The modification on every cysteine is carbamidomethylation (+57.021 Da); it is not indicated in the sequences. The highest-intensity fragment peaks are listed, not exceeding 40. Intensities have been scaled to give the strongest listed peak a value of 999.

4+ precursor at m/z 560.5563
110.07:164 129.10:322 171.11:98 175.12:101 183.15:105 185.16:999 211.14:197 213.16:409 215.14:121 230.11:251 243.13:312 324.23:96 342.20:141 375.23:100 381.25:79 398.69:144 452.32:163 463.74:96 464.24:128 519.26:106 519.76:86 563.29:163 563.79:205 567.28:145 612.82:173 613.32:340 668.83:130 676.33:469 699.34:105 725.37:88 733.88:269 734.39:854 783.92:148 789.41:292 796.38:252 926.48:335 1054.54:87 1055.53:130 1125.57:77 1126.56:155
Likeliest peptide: no reliable match
Neutral mass: 2238.196 Da

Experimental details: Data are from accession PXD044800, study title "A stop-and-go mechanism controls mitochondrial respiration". Derived from Saccharomyces cerevisiae. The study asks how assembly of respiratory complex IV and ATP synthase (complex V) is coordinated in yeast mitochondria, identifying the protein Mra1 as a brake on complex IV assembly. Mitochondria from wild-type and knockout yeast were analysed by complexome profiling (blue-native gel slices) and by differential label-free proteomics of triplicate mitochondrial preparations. Recorded for this sample: material: mitochondria. Digestion enzyme: trypsin. Measured on Orbitrap Exploris 480.